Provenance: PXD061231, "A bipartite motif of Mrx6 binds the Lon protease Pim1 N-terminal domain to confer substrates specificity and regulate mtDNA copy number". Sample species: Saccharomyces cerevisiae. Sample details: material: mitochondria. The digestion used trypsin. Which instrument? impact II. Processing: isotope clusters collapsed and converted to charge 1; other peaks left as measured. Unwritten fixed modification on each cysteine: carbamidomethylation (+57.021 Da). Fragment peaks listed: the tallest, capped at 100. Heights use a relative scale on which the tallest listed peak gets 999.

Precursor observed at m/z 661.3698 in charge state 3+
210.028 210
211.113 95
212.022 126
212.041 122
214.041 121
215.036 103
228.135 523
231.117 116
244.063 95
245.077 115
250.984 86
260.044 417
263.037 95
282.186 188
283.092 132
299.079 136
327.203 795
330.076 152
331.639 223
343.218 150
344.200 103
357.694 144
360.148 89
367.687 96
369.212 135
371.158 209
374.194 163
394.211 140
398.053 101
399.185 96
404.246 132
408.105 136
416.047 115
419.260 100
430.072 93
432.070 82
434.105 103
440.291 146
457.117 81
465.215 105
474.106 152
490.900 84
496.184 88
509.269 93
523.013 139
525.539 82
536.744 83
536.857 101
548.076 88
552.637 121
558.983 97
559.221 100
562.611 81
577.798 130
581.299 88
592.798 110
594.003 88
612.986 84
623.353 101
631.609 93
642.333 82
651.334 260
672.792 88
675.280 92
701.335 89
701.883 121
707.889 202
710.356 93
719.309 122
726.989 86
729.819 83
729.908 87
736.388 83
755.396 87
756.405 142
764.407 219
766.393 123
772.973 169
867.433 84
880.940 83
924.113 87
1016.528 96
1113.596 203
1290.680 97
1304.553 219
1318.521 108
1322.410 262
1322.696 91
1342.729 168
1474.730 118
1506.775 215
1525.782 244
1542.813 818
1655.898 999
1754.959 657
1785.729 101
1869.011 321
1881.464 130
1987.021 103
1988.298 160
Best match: LNVLQLSTPQQNELKEK (confidence 0.99)
Mods: none | Elemental formula: C86H148N24O29 | Calculated monoisotopic mass: 1981.0844 Da | Matched intensity: 35% | Bond coverage: 9 of 16 | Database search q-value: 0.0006 | Source protein: Uncharacterized protein YMR124W (YMR124W, P39523) | Location: 486-502 | Species: Saccharomyces cerevisiae | Observed mass: 1981.088 Da | Stretches of unproven order: S7-T8, Q10-L14, K15-K17
Identified fragments: 228.135 [b2], 327.203 [b3], 404.246 [y3], 440.291 [b4], 552.637 [y14³⁺], 642.333 [y11-H2O²⁺], 651.334 [y11²⁺], 707.889 [y12²⁺], 1016.528 [y8], 1113.596 [y9], 1525.782 [y13-NH3], 1542.813 [y13], 1655.898 [y14], 1754.959 [y15], 1869.011 [y16]